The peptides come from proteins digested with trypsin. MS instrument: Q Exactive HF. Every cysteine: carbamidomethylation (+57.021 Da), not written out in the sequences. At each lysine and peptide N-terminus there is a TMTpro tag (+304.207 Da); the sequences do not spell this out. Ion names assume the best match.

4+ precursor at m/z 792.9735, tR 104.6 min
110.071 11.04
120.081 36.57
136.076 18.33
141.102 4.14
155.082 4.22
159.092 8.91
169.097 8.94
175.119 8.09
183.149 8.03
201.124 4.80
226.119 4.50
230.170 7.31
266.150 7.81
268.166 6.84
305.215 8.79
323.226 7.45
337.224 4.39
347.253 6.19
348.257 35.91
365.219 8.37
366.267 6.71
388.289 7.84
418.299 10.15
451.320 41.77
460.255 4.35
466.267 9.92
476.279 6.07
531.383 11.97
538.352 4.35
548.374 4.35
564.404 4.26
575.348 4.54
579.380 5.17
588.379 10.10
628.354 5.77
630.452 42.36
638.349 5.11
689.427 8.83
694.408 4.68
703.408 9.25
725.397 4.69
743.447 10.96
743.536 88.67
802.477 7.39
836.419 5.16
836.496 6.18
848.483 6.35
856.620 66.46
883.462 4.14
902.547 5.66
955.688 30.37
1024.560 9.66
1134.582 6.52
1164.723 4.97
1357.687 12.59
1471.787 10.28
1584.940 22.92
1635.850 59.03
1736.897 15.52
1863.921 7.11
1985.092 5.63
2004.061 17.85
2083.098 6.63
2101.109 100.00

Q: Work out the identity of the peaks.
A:
- y1 +K, 451.32
- y2 +H, 588.38
- y3 +T, 689.43
- y4 +F, 836.50
- y6 +GM, 1024.56
- y12, 1635.85
- y13 +T, 1736.90
- y16 +PAV, 2004.06
- y17 +P, 2101.11
- b1 +L, 418.30
- b2 +L, 531.38
- b3 +V, 630.45
- b4 +I, 743.54
- b5 +L, 856.62
- b6 +V, 955.69
- y17-H2O, 2083.10
- parent++, 1584.94
- int(PA-CO), 141.10
- int(PG), 155.08
- int(PA), 169.10
- int(VT), 201.12
- int(PPA), 266.15
- int(PAV), 268.17
- int(PPAV), 365.22
- int(PPAVT), 466.27
- immonium H, 110.07
- immonium F, 120.08
- tag ion, 305.22

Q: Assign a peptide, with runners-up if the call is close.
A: LLVILVIPPAVTPGTDQLGMFTHK
Probability correct: 0.99
Competing matches: -

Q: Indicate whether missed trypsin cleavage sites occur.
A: Zero missed sites.